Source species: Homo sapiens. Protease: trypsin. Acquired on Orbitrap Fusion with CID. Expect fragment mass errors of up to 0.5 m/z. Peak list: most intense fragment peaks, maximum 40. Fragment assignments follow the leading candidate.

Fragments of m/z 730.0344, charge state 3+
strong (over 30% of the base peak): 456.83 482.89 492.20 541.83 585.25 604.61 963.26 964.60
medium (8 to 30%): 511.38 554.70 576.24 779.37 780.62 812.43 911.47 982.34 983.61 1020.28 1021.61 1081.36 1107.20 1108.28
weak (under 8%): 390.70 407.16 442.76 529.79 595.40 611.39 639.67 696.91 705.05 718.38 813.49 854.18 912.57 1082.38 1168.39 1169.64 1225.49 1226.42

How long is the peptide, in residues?
Peptide length = 19 residues.

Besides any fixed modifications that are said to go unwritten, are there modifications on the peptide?
Yes, as follows: a TMT 6/10/11-plex tag on the N-terminus and carbamidomethylation on C18.

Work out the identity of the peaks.
779.37: y6, 963.26: y8 +PS, 1020.28: y9 +G, 1107.20: y10 +S, 554.70: y10(2+), 639.67: y12(2+) +AV, 812.43: b6, 911.47: b7 +V, 982.34: b8 +A, 1081.36: b9 +V, 1168.39: b10 +S, 585.25: b10(2+), 1225.49: b11 +G, 576.24: b10-H2O(2+) or b10-NH3(2+), 813.49: b6 M+1, 912.57: b7 M+1, 1082.38: b9 M+1, 1108.28: y10 M+1, 1226.42: b11 M+1

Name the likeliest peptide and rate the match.
[TMT6plex]-ADLPEGVAVSGPSPAEFC[Carbamidomethyl]R, high, 99%

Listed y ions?
y6, y8, y9, y10 and y12.